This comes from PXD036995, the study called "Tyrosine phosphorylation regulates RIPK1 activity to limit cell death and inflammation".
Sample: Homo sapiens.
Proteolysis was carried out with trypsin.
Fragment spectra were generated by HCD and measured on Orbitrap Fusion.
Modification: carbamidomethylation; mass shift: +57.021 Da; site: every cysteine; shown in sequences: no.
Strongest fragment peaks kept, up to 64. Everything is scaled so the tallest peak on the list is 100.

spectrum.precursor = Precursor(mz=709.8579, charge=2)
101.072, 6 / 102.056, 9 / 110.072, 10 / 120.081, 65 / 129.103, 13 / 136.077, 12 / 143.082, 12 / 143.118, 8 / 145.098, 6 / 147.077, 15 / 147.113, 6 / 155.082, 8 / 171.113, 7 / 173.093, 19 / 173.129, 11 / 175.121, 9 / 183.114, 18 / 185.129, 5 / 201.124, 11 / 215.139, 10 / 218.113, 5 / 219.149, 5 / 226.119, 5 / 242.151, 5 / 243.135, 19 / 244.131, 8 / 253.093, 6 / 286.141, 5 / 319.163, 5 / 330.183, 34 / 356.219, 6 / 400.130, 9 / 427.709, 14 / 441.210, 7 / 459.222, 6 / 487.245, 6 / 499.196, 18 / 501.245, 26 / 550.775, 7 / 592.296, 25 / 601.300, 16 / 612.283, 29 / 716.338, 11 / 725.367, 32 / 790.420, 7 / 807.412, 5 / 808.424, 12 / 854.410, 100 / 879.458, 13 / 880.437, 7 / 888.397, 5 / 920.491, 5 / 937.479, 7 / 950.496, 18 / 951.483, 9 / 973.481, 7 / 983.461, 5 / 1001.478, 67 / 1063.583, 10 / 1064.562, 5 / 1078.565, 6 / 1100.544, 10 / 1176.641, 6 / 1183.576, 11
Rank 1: DHM[+15.9949]VLLEFVTAAG
Chance of being right: 0.99
Mods: oxidation on M3 | Calculated mass: 1417.6912 Da | Mass error: +7.1 ppm | Share of listed intensity explained: 72% | Bond coverage: 10 of 12 | Organism: Aequorea victoria | Measured neutral mass: 1417.701 Da | Peptide ends: one end was not made by the enzyme | Stretches of unproven order: D1-H2, A12-G13
What each peak is:
102.056: immonium E
110.072: immonium H
120.081: immonium F
143.082: internal AA
145.098: internal TA-CO
147.077: y2
155.082: internal TA-H2O
173.093: internal TA
173.129: internal VT-CO
183.114: internal VT-H2O
201.124: internal VT
215.139: internal LE-CO
218.113: y3
226.119: internal TAA-H2O
243.135: internal LE
244.131: internal TAA
253.093: b2
319.163: y4
356.219: internal LLE
400.130: b3
427.709: b7++
499.196: b4
501.245: b8++
550.775: b9++
592.296: b10-H2O++
601.300: b10++
612.283: b5
725.367: b6
854.410: b7
937.479: b8-CH4SO
973.481: a8
983.461: b8-H2O
1001.478: b8
1100.544: b9
1183.576: b10-H2O